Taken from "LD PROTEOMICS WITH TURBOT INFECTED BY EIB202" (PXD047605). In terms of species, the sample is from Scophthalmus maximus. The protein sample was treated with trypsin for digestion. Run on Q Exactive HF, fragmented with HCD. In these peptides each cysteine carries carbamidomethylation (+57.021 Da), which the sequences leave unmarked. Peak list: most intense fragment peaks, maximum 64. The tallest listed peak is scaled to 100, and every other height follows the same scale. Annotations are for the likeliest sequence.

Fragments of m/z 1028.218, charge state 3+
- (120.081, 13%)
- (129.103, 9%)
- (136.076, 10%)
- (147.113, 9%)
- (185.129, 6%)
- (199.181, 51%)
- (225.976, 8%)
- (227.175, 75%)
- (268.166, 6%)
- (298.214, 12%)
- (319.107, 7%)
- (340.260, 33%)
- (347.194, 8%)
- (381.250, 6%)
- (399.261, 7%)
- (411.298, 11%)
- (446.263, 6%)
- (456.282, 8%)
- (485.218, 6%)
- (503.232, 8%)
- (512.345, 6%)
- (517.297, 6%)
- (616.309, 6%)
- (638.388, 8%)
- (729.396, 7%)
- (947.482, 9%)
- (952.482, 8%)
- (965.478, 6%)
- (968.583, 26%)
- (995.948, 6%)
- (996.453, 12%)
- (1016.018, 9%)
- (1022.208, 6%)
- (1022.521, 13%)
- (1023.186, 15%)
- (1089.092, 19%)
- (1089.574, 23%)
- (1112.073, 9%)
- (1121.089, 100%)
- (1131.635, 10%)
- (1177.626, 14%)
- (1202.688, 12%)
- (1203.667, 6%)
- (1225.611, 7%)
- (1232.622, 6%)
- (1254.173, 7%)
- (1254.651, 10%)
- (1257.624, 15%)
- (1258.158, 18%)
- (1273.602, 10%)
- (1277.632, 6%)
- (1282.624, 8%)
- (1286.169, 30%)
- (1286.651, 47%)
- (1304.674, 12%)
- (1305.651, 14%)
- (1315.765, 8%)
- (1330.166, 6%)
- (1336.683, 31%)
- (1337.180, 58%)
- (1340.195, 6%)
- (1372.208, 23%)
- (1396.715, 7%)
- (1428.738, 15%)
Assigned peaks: 147.113: y1 +K; 347.194: y3 +AE; 446.263: y4 +V; 517.297: y5 +A; 968.583: y9; 1131.635: y10 +Y; 1202.688: y11 +A; 1315.765: y12 +I; 965.478: y18++; 1016.018: y19++ +T; 1121.089: y21++ +PL; 1177.626: y22++ +I; 1257.624: y23++ +C; 1286.169: y24++ +G; 1336.683: y25++ +T; 1372.208: y26++ +A; 1428.738: y27++ +L; 227.175: b2 +II; 340.260: b3 +L; 411.298: b4 +A; 512.345: b5 +T; 729.396: b7 +GC; 129.103: y1-H2O; 1089.092: y21-CH4SO++; 1112.073: y21-H2O++; 1277.632: y24-NH3++; 1304.674: y25-CH4SO++; 1340.195: y26-CH4SO++; 1396.715: b14-H2O; 199.181: a2; 1022.208: p-H2O+++; 185.129: internal LA; 298.214: internal ILA; 319.107: internal TGC; 399.261: internal ILAT; 136.076: imm. Y; 1337.180: y25++ 13C
Ranked matches: {"IILATGCIPLTM(+15.99)GGDHTIAYPILQAVAEK": "99%"}
PTMs: oxidation on M12
Formula: C138H228N34O41S2
Share of listed intensity explained: 70%
Bonds covered: 17 of 28
Residues the ladder does not order: P9-L10, M12-T17, P21-Q24, A27-E28